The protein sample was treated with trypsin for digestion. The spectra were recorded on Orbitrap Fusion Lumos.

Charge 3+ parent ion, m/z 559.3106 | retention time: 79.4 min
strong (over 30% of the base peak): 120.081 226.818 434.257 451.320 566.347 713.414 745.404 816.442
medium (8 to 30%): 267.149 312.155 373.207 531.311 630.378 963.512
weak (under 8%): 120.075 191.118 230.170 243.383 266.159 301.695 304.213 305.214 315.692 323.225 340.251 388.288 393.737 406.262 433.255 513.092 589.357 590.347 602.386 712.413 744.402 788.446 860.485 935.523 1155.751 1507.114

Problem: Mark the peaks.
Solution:
| m/z | ion |
|---|---|
| 120.081 | Imm-F |
| 305.214 | intact tag |
| 312.155 | internal PVD |
| 406.262 | a1 |
| 434.257 | b1 |
| 451.320 | y1 |
| 531.311 | b2 |
| 566.347 | y2 |
| 602.386 | a3 |
| 630.378 | b3 |
| 713.414 | y3 |
| 745.404 | b4 |
| 788.446 | a5 |
| 816.442 | b5 |
| 860.485 | y4 |
| 963.512 | b6 |

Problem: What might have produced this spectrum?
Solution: [+304.2071]-EPVDAFFDK[+304.2071] [0.99]

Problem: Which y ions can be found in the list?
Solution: y1, y2, y3 and y4.

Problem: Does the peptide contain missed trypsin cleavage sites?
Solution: No, none.

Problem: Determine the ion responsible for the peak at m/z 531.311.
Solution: For m/z 531.311, the assignment is b2: the first 2 residues (EP), charge 1+.